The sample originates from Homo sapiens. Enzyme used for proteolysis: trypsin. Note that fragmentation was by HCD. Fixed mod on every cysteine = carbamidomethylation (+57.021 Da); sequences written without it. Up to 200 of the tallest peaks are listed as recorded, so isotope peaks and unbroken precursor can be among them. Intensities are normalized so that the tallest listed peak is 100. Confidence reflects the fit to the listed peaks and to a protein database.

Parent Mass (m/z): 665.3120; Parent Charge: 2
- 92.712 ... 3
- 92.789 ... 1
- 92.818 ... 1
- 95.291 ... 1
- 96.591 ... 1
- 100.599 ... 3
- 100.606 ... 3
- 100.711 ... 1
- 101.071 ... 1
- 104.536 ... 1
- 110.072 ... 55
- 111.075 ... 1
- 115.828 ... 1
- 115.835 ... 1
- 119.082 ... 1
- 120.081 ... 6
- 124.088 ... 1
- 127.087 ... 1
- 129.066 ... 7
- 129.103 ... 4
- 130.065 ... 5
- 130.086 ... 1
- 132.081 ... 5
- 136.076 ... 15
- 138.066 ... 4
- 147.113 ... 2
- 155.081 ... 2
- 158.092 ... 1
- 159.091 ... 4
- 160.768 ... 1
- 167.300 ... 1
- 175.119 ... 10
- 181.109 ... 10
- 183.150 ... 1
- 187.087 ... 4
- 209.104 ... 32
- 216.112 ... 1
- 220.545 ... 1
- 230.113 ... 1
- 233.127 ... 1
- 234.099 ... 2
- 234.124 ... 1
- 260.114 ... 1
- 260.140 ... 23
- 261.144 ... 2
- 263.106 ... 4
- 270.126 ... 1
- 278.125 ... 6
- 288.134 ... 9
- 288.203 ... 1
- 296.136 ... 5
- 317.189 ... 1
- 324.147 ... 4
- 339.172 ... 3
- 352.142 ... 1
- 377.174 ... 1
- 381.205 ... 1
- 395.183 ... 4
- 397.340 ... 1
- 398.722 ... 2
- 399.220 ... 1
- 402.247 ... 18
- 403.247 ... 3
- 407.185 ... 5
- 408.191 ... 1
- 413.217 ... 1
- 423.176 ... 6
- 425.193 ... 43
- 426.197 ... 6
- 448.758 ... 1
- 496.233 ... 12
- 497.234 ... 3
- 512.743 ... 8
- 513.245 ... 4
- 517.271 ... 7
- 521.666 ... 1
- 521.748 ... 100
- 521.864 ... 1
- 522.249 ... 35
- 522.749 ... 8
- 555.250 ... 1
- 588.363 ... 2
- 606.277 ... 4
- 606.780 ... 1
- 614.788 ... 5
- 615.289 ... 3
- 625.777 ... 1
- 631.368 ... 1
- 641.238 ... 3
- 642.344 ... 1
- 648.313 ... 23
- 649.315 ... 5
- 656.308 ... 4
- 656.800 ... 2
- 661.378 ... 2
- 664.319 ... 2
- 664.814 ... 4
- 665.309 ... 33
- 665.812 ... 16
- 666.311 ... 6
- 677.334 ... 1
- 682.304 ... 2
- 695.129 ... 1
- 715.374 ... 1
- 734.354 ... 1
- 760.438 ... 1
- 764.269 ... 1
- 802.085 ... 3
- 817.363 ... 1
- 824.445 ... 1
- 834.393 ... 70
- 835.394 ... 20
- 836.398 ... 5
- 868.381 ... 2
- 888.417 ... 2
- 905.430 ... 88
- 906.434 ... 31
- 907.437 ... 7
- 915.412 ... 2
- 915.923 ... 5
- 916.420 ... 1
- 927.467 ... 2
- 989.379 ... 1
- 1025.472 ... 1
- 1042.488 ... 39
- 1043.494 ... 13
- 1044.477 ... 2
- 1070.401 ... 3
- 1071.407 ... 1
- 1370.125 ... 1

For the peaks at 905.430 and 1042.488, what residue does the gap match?
The observed gap, 137.058, agrees with the residue mass of histidine (H), 137.059.

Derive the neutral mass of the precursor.
Using (m/z − 1.00728) × 2, the mass is 1328.609 Da.

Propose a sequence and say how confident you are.
TWHAWMDNIR
Match confidence: 99%

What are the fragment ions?
- 175.12: y1
- 288.20: y2
- 402.25: y3
- 517.27: y4
- 648.31: y5
- 834.39: y6
- 905.43: y7
- 1042.49: y8
- 521.75: y8^2
- 614.79: y9^2
- 288.13: b2
- 425.19: b3
- 496.23: b4
- 682.30: b5
- 158.09: y1-NH3
- 817.36: y6-NH3
- 1025.47: y8-NH3
- 512.74: y8-H2O^2
- 606.28: y9-NH3^2
- 270.13: b2-H2O
- 260.14: a2
- 656.31: parent-H2O^2
- 656.80: parent-NH3^2
- 665.31: parent^2
- 181.11: HA-CO internal
- 209.10: HA internal
- 324.15: WH internal
- 395.18: WHA internal
- 110.07: imm. H
- 159.09: imm. W
- 111.08: imm. H+i
- 261.14: a2+i
- 403.25: y3+i
- 426.20: b3+i
- 497.23: b4+i
- 513.25: y8-H2O^2+i
- 522.25: y8^2+i
- 522.75: y8^2+2i
- 606.78: y9-NH3^2+i
- 615.29: y9^2+i
- 649.32: y5+i
- 665.81: parent^2+i
- 666.31: parent^2+2i
- 835.39: y6+i
- 836.40: y6+2i
- 906.43: y7+i
- 907.44: y7+2i
- 1043.49: y8+i